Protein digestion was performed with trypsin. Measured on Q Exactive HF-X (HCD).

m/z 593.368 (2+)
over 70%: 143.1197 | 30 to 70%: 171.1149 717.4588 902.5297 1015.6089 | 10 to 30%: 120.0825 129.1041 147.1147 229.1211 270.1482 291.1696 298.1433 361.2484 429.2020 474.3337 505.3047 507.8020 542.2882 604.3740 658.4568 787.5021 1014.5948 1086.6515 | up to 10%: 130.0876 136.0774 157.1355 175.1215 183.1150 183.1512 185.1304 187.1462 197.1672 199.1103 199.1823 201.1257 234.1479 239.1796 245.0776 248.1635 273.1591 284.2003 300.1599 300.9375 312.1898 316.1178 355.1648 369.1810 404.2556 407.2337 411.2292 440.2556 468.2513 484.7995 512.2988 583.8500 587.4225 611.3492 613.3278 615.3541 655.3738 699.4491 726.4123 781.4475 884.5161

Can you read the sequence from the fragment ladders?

Neutral precursor mass: 1184.721 Da, from m/z 593.368 at charge 2+.

Here is the y series, read from the C-terminus and starting from water plus a proton (19.018):
y1 147.1147: +128.0969 = K
y2 248.1635: +101.0488 = T
y3 361.2484: +113.0849 = L/I
y4 474.3337: +113.0853 = L/I
y5 587.4225: +113.0888 = L/I
y6 658.4568: +71.0343 = A
y7 787.5021: +129.0453 = E
y8 902.5297: +115.0276 = D
y9 1015.6089: +113.0792 = L/I
y10 1086.6515: +71.0426 = A
Subtract the last y ion from the whole peptide (MH+): 99.08 = V

b ladder (N-terminus first), start = proton (1.007):
b2 171.1149: +170.1076 = a gap (could be A + V, or G + L/I, in either order)
b3 284.2003: +113.0854 = L/I

The assignment is VAIDEALILTK, and calculation gives its mass as 1184.702 Da. The steps do not tell L from I, so the letters chosen there are not shown by the ladders.

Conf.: 99%
Ion assignments: y1-H2O 129.1041; y1-NH3 130.0876; a2 143.1197; y1 147.1147; int. AI-CO 157.1355; b2 171.1149; int. AI 185.1304; int. ID-CO 201.1257; int. ID 229.1211; int. DE 245.0776; y2 248.1635; b3 284.2003; int. AID 300.1599; int. DEA 316.1178; y3 361.2484; int. AIDE 429.2020; y4 474.3337; y5 587.4225; y6 658.4568; y7 787.5021; y8-H2O 884.5161; y8 902.5297; y9 1015.6089; y10 1086.6515